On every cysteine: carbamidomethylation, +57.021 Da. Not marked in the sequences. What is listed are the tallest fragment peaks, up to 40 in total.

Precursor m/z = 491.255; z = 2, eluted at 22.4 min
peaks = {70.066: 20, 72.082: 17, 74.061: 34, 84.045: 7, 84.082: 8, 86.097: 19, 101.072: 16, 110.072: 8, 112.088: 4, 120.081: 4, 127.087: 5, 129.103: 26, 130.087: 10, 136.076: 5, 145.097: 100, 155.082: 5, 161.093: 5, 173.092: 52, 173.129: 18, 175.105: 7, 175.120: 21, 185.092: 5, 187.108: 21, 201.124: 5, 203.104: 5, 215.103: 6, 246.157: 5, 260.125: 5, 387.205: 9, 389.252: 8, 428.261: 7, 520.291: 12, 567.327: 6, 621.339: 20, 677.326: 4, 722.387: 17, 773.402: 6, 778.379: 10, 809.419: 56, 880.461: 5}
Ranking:
1) TASTTMTIR [99%]
Modified residues: none
Formula: C39H72N12O15S
Calculated monoisotopic mass: 980.4961 Da
Explained intensity: 61%
Backbone bonds with an ion: 7 of 8
Protein match: Transcriptional regulator, CopG family (Pden_0145, A1AYB8)
Observed mass: 980.495 Da
Peak labels:
- 145.10: a2
- 809.42: y7
- 173.09: b2
- 74.06: a1
- 175.12: y1
- 621.34: y5
- 86.10: imm. L/I
- 722.39: y6
- 520.29: y4
- 389.25: y3
- 155.08: b2-H2O
- 203.10: TT internal
- 880.46: y8
- 185.09: TT-H2O internal
- 260.13: b3
- 112.09: imm. R-NH3

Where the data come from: Sampled organism(s): Paracoccus denitrificans PD1222. Conditions of this sample: strain: PD1222; material: cells; time: mid-exponential phase; extract: SDS lysate, tryptic peptides (SP3). The proteins were cleaved with trypsin. Measurements were performed with Q Exactive as the instrument.